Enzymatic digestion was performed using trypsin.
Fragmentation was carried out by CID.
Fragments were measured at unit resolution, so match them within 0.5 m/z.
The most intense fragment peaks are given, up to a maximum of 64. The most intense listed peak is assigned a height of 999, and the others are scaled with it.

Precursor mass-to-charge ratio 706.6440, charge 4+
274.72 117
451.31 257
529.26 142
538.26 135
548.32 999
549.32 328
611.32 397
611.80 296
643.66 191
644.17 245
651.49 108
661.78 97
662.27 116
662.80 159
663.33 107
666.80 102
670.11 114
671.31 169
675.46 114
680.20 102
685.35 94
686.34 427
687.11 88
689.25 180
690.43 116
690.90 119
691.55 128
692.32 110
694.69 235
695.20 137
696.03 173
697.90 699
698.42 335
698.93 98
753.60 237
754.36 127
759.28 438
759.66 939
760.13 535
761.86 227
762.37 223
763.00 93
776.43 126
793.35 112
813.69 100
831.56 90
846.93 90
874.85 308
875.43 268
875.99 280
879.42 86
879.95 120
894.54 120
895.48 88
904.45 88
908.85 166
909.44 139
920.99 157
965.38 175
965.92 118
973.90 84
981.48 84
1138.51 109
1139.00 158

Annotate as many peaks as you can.
274.72 -> y_2++ or b_2++; 451.31 -> y_1; 548.32 -> y_2 or b_2; 611.32 -> b_6++; 651.49 -> y_9++; 759.66 -> y_16+++; 761.86 -> b_9++; 874.85 -> b_11++; 1138.51 -> b_16++ or y_16++

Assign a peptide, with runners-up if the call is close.
[TMTpro]-GWSGPK[TMTpro]PGFPEPTNNTPK[TMTpro] (very high, 99%)

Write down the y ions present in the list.
y1, y9 and y16.

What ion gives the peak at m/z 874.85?
mz=874.85; ion=b_11++; description=the first 11 residues (GWSGPKPGFPE), charge 2+

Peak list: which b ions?
b6, b9 and b11.

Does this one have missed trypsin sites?
Missed cleavages: none.